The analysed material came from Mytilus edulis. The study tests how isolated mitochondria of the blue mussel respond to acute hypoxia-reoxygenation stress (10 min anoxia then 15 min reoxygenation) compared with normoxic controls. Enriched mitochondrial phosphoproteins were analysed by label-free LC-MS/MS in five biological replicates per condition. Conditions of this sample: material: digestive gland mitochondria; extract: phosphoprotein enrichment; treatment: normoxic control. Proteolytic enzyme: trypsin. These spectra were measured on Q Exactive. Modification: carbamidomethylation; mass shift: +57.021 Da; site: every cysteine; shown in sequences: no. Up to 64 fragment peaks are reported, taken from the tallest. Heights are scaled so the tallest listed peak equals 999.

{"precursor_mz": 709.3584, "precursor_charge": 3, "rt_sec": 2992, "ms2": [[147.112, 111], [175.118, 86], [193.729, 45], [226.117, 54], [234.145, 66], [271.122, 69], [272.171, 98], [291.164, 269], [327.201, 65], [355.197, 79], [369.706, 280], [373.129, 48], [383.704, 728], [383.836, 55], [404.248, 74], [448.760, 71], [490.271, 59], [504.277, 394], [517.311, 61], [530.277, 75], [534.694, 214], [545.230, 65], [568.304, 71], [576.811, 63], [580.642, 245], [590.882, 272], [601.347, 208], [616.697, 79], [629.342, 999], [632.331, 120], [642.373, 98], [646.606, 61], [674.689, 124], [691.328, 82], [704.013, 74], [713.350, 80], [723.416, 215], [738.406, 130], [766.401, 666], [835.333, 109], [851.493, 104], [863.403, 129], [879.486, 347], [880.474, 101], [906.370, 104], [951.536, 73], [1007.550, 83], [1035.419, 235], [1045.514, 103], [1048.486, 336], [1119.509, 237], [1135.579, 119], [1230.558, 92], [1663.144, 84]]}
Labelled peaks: 147.112 (y1); 234.145 (y2); 271.122 (b2-NH3); 291.164 (y3); 383.704 (b6^2+); 404.248 (y4); 504.277 (b8^2+); 530.277 (b4); 568.304 (b10^2+); 601.347 (a5); 629.342 (b5); 632.331 (b11^2+); 738.406 (a6); 766.401 (b6); 851.493 (a7); 863.403 (y8); 879.486 (b7); 1007.550 (b8); 1048.486 (y10); 1119.509 (y11); 1230.558 (y12-NH3)
ID: MREIVHIQAGQCGNQIGSK [near certain, 99%]
Chemical formula: C87H148N30O28S2; Mass error: +0.6 ppm